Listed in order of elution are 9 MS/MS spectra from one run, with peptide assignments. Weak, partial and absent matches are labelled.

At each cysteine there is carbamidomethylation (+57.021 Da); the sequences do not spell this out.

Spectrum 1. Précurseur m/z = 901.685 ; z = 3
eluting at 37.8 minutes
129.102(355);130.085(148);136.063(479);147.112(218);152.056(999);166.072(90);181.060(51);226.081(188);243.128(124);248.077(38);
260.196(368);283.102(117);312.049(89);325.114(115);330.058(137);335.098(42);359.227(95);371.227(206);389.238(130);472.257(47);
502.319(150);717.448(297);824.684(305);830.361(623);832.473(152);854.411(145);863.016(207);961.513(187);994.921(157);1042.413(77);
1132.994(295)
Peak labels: y1 +K (147.112); y2 +L (260.196); y3 +E (389.238); y4 +I (502.319); y6 +SK (717.448); y6^2 (359.227); y7 +D (832.473); y8 +E (961.513); y1-H2O (129.102); y1-NH3 (130.085); y3-H2O (371.227); y8-H2O^2 (472.257); y14-H3PO4^2 (854.411); b2-NH3 (226.081); b3-NH3 (283.102)
Interpretation: QNGS[+79.9663]NDSDRYS[+79.9663]DNEEDSKIELK
How sure: 45%
Next best: QNGSNDS[+79.9663]DRYS[+79.9663]DNEEDSKIELK, probability 25%; QNGS[+79.9663]NDS[+79.9663]DRYSDNEEDSKIELK, probability 10%
Same sequence; the site is what is uncertain.
Neutral mass: 2702.033 Da

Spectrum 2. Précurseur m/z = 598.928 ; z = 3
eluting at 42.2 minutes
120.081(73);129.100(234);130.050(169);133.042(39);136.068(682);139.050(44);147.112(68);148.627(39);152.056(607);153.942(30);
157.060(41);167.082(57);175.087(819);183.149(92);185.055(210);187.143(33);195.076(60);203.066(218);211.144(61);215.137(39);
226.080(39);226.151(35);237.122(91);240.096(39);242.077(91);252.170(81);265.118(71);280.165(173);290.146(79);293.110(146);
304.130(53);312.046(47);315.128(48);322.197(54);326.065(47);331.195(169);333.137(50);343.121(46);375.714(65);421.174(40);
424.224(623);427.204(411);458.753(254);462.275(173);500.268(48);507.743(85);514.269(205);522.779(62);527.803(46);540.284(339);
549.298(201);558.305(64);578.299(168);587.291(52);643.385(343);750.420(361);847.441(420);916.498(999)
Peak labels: y2 +DR (290.146); y3 +H (427.204); y4 +I (540.284); y6 +PL (750.420); y6^2 (375.714); y8^2 +PS[+79.9663] (507.743); b2 +DS (203.066); y8-H3PO4 (916.498); y8-H3PO4^2 (458.753); y9-H3PO4^2 (522.779); b2-H2O (185.055); b3-H2O (242.077); b4-H2O (343.121)
Interpretation: DSGTYEQPS[+79.9663]PLIHDR
How sure: 99%
Chemical formula: C73H112N21O30P
Bond coverage: 6 of 14
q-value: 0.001
Taxon: Homo sapiens
Neutral mass: 1793.762 Da

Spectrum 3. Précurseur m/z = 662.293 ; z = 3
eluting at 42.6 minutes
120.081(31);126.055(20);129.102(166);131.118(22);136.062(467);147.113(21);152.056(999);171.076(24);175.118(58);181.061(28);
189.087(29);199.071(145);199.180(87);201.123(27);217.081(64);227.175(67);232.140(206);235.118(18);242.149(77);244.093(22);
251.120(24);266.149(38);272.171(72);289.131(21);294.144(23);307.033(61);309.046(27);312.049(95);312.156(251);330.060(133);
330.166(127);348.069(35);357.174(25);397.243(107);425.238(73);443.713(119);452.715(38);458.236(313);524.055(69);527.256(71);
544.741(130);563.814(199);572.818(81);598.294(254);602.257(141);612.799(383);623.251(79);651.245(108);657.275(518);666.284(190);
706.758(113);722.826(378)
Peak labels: y1 +R (175.118); y2 +G (232.140); y4 +PE (458.236); y11^2 (651.245); b2 +ES (217.081); b3 +L (330.166); y5-H3PO4 (527.256); y6-H3PO4 (598.294); y8-H3PO4^2 (443.713); y10-H3PO4^2 (544.741); y11-H3PO4^2 (602.257); y12-H3PO4^2 (666.284); y12-NH3^2 (706.758); y13-H3PO4^2 (722.826); b2-H2O (199.071); b3-H2O (312.156); b4-H2O (425.238); a2 (189.087); LL-CO internal (199.180); SL internal (201.123); LL internal (227.175); LQ internal (242.149); QD internal (244.093); CK internal (289.131); LQD internal (357.174)
Interpretation: ESLLLQDSDCKAS[+79.9663]PEGR
How sure: 99%
Chemical formula: C77H130N23O34PS
Bond coverage: 6 of 16
Taxon: Homo sapiens
Neutral mass: 1983.857 Da

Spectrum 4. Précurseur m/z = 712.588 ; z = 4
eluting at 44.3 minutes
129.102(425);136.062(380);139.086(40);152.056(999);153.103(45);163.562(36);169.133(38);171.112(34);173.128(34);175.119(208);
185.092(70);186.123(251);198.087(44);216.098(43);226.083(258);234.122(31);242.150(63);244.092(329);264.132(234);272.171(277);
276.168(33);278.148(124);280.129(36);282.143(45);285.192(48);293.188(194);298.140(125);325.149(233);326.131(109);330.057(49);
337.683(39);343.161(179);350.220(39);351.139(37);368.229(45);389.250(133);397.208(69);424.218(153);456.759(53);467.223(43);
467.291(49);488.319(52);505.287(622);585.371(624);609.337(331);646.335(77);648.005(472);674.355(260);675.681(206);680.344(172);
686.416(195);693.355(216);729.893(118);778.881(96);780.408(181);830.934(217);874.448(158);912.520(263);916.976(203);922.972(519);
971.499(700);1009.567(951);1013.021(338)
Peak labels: y1 +R (175.119); y2 +T (276.168); y3 +L (389.250); y4 +V (488.319); y5 +P (585.371); y5^2 (293.188); y6 +T (686.416); y8 +PE (912.520); y8^2 (456.759); y9 +P (1009.567); y9^2 (505.287); y14^2 (778.881); b2 +QD (244.092); b3 +V (343.161); y3-H2O^2 (186.123); y14-H3PO4^2 (729.893); y15-H3PO4^2 (780.408); y16-H3PO4^2 (830.934); y17-H3PO4^2 (874.448); y18-H3PO4^2 (922.972); y19-H3PO4^2 (971.499); b2-H2O (226.083); b3-H2O (325.149); b3-NH3 (326.131); b4-H2O (424.218); b6-H2O (609.337); a2 (216.098); PS internal (185.092); PPS-H2O internal (264.132); PPS internal (282.143); VGK internal (285.192)
Interpretation: QDVVGKT[+79.9663]PPSTTVGSHS[+79.9663]PPETPVLTR
How sure: 70%
Next best: QDVVGKT[+79.9663]PPSTTVGS[+79.9663]HSPPETPVLTR, probability 25%
Same sequence; the site is what is uncertain.
Taxon: Homo sapiens
Neutral mass: 2846.323 Da

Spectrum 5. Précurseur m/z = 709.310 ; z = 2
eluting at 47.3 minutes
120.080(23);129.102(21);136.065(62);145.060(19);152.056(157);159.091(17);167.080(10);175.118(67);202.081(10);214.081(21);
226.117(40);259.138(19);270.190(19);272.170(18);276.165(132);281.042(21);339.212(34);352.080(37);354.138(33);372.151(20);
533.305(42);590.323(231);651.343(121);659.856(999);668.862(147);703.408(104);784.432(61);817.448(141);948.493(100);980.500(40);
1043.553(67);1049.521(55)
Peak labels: y1 +R (175.118); y2 +T (276.165); y5 +GSL (533.305); y6 +G (590.323); y7 +L (703.408); y8 +N (817.448); y9 +M (948.493); b2 +SG (145.060); y2-NH3 (259.138); b3-H3PO4 (214.081); b5-H3PO4 (372.151); GGS internal (202.081)
Interpretation: SGS[+79.9663]GTMNLGGSLTR
How sure: 90%
Next best: S[+79.9663]GSGTMNLGGSLTR, probability 5%
Same sequence; the site is what is uncertain.
Chemical formula: C52H93N18O24PS
Bond coverage: 8 of 13
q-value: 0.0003
Taxon: Homo sapiens
Neutral mass: 1416.605 Da

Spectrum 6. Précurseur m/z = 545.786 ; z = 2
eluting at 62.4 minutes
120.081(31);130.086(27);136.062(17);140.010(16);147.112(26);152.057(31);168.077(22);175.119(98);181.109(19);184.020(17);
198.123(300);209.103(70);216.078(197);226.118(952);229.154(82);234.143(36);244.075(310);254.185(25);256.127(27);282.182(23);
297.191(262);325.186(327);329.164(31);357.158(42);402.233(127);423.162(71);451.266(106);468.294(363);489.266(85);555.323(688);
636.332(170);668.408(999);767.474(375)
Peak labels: y1 +K (147.112); y4 +AHL (468.294); y6 +TV (668.408); b3 +LT[+79.9663]Q (423.162); y1-NH3 (130.086); y4-NH3 (451.266); b3-H3PO4 (325.186)
Interpretation: LT[+79.9663]QTVAHLK
How sure: 85%
Chemical formula: C45H80N13O16P
Bond coverage: 3 of 8
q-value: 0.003
Taxon: Homo sapiens
Neutral mass: 1089.557 Da

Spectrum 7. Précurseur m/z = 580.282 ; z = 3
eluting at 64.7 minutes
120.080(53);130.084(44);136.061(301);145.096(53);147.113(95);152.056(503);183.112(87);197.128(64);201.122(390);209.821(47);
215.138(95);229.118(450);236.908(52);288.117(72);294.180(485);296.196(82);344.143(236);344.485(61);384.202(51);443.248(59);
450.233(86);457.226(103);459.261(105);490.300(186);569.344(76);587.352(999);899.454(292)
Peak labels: y1 +K (147.113); y2 +F (294.180); y3^2 +V (197.128); y4 +P (490.300); y5 +P (587.352); b2 +LD (229.118); b4 +LD (457.226); y1-NH3 (130.084); y8-H3PO4 (899.454); y8-H3PO4^2 (450.233); a2 (201.122); LT internal (215.138); TAD internal (288.117); DLD internal (344.143); LDLT internal (443.248); imm(F) (120.080)
Interpretation: LDLDLTADS[+79.9663]QPPVFK
How sure: 95%
Chemical formula: C75H120N17O28P
Bond coverage: 7 of 14
Taxon: Homo sapiens
Neutral mass: 1737.824 Da

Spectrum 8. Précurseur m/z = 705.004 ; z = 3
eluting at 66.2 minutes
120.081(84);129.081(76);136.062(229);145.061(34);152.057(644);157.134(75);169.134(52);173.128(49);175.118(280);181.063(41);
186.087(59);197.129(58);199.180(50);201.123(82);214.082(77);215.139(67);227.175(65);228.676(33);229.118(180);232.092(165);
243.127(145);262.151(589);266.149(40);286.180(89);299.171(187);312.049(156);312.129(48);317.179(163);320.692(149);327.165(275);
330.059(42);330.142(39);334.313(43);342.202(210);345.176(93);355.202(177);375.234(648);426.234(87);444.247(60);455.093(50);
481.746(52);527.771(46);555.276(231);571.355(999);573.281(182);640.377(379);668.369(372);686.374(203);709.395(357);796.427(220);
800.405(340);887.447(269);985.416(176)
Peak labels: y1 +R (175.118); y2 +S (262.151); y3 +L (375.234); y5 +PV (571.355); y5^2 (286.180); y8 +SCS[+79.9663] (985.416); b2 +SG (145.061); b3 +S (232.092); b4 +I (345.176); b5 +V (444.247); b6 +E (573.281); b7 +L (686.374); y6-H3PO4 (640.377); y6-H3PO4^2 (320.692); y7-H3PO4 (800.405); y8-H3PO4 (887.447); b3-H2O (214.082); b4-H2O (327.165); b5-H2O (426.234); b6-H2O (555.276); a4 (317.179); PV-CO internal (169.134); SI-CO internal (173.128); AGG internal (186.087); PV internal (197.129); LI-CO internal (199.180); SI internal (201.123); LI internal (227.175); VE internal (229.118); IAGG internal (299.171); IVE internal (342.202)
Interpretation: SGSIVELIAGGGSSCS[+79.9663]PVLSR
How sure: 99%
Chemical formula: C84H146N25O34PS
Bond coverage: 11 of 20
Taxon: Homo sapiens
Neutral mass: 2111.990 Da

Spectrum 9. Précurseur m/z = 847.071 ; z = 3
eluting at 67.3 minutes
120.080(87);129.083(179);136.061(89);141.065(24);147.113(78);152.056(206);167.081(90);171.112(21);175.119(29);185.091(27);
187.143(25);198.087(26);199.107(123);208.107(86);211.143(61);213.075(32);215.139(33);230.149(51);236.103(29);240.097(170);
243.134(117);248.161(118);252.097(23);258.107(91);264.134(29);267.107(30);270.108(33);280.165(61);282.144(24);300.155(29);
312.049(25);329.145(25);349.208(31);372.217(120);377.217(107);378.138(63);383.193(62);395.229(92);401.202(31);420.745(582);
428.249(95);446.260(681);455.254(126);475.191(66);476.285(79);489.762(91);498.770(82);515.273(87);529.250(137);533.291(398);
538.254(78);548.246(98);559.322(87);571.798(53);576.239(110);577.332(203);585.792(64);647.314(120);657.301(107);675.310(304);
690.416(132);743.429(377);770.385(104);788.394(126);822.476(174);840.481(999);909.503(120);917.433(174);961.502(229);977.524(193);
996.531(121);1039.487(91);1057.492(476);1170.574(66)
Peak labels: y1 +K (147.113); y2 +T (248.161); y3 +T (349.208); y4 +P (446.260); y5 +S (533.291); y7 +PL (743.429); y7^2 (372.217); y8 +P (840.481); y8^2 (420.745); b2 +TP (199.107); b5 +S[+79.9663]PL (576.239); b6 +V (675.310); b7 +L (788.394); b8 +E (917.433); y2-H2O (230.149); y4-H2O (428.249); y8-H2O (822.476); y9-H3PO4 (909.503); y9-H3PO4^2 (455.254); y10-H3PO4 (996.531); y10-H3PO4^2 (498.770); b6-H3PO4 (577.332); b6-H2O (657.301); b7-H3PO4 (690.416); b7-H2O (770.385); b10-H3PO4 (977.524); b10-H2O (1057.492); b11-H2O (1170.574); a2 (171.112); a5 (548.246); a6 (647.314); SP-H2O internal (167.081); SP internal (185.091); TI-CO internal (187.143); PL internal (211.143); TI internal (215.139); EQ-H2O internal (240.097); LE internal (243.134); EQ internal (258.107); LEG-H2O internal (282.144); LEG internal (300.155); PPLS internal (395.229); LEGT internal (401.202); PS[+79.9663]PL internal (475.191)
Interpretation: TPS[+79.9663]PLVLEGTIEQSS[+79.9663]PPLSPTTK
How sure: 90%
Next best: T[+79.9663]PSPLVLEGTIEQSS[+79.9663]PPLSPTTK, probability 5%
Same sequence; the site is what is uncertain.
Chemical formula: C105H177N25O43P2
Bond coverage: 12 of 22
Taxon: Homo sapiens
Neutral mass: 2538.191 Da

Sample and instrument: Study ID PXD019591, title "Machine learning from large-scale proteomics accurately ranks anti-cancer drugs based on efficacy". The sample was sourced from Homo sapiens. Sample conditions: material: cancer cell line. Digestion protease: trypsin. Recorded on Q Exactive Plus.